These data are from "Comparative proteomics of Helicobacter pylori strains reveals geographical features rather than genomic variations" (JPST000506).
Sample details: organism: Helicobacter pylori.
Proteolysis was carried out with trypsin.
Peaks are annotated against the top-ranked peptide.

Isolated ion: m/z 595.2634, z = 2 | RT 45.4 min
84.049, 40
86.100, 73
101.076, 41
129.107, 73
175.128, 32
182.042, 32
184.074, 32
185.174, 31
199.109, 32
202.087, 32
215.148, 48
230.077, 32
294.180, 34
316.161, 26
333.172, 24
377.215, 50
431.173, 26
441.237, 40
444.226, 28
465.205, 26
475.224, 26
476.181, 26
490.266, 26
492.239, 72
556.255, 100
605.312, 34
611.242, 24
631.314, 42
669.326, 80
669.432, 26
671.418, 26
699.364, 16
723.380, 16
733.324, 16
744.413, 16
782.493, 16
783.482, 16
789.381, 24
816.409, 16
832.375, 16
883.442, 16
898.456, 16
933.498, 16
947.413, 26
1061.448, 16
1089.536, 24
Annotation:
294.180 y2 +FK
556.255 y4 +DM[Oxidation]
669.326 y5 +I
832.375 y6 +Y
947.413 y7 +D
1061.448 y8 +N
377.215 y3-CH4SO
492.239 y4-CH4SO
465.205 y7-H2O^2+
Candidate: GANDYIDM[Oxidation]FK [secure]
Modifications: oxidation on M8
Calculated mass: 1188.5121 Da
Error: +0.1 ppm
Cleavages seen: 6 of 9
From protein: Adenosine deaminase (HP_0267, O25046)
Location: 244-253
Species: Helicobacter pylori
Neutral mass: 1188.512 Da
Stretches of unproven order: G1-A2, D7-M8, F9-K10